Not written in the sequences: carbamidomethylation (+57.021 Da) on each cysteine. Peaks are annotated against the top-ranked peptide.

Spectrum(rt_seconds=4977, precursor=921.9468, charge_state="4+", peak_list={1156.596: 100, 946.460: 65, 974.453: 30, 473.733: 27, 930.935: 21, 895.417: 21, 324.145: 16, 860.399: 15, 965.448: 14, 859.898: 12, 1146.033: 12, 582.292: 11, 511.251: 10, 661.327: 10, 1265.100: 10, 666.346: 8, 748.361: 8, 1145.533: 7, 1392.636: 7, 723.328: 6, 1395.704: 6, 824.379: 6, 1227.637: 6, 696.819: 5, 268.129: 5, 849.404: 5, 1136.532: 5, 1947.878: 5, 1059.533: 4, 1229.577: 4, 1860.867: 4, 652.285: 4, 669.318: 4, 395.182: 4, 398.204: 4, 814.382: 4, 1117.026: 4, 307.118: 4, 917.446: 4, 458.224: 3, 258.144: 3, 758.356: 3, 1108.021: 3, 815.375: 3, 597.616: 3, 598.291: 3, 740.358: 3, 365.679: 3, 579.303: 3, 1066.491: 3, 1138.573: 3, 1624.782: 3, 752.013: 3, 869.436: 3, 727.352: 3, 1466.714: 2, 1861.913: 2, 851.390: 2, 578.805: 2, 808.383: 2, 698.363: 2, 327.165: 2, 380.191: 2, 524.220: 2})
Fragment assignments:
y12	1156.60
y10	946.46
b20++	974.45
y10++	473.73
b19++	930.94
b18++	895.42
b2	324.15
b17++ iso1	860.40
b20-H2O++	965.45
b17++	859.90
b24++ iso1	1146.03
int(PSTGPA)	511.25
y7	661.33
b27++	1265.10
y8	748.36
b24++	1145.53
b13	1392.64
b7	723.33
y15	1395.70
b16++	824.38
y13	1227.64
b13++	696.82
y9	849.40
b24-H2O++	1136.53
b20	1947.88
y11	1059.53
b26++	1229.58
b19	1860.87
b6	652.29
b3	395.18
int(PSAAA)	398.20
b23++	1117.03
p-H2O++++	917.45
b23-H2O++	1108.02
b16-H2O++	815.38
y8-H2O++	365.68
y12++ iso1	579.30
b22++	1066.49
y12-H2O	1138.57
y19++	869.44
b17-NH3++	851.39
y12++	578.81
y15++	698.36
int(AAPS)	327.17
b4	524.22
Peptide matches:
- WHAEGAAPSRAEEPSAAAASPSTGPAAPIPTSPSTSGGR (confidence 99%)
Modifications: none | Elemental formula: C156H242N48O56 | Backbone bonds with an ion: 21 of 38 | Precursor neutral mass: 3683.758 Da | Specificity: one end was not made by the enzyme

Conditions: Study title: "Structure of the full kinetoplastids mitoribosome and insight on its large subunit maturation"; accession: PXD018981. Species in the dataset: Leishmania tarentolae and Trypanosoma cruzi cruzi. The sample was digested using trypsin. MS instrument: Q Exactive.